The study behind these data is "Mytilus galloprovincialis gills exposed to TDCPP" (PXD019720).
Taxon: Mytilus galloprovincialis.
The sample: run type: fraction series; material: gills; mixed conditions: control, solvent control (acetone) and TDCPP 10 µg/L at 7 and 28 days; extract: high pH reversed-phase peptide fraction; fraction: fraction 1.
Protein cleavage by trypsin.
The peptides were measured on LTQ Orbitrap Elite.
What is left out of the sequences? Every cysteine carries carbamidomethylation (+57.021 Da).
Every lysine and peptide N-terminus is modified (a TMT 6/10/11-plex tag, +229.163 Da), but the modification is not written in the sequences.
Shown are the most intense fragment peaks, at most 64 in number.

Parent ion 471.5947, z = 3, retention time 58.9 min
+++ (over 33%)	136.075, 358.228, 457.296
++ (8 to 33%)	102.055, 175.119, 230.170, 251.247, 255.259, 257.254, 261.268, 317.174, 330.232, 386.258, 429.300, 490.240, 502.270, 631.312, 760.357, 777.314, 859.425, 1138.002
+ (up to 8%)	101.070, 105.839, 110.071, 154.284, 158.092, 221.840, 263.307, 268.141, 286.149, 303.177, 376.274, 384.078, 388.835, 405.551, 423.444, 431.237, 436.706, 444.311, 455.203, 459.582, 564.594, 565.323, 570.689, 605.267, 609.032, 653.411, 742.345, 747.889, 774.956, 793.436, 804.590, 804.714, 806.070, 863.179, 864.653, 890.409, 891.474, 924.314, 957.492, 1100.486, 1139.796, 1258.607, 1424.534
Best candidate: QVPVEEAQQR
Estimated probability: 99%
Also possible: none in contention
Mods: only the fixed ones; Chemical formula: C57[13C]4H102N17[15N]O20; Theoretical neutral mass: 1411.7622 Da; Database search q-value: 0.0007; Protein: small monomeric GTPase (MGAL_10B004323, A0A8B6BL53); Protein positions: 154-163
Peak assignments:
imm. Q	101.070
imm. E	102.055
y1-17	158.092
y1	175.119
whole tag	230.170
y2-17	286.149
y2	303.177
a1	330.232
b1	358.228
a2	429.300
y3	431.237
b2	457.296
y4	502.270
y5	631.312
b4	653.411
y6-18	742.345
y6	760.357
y7	859.425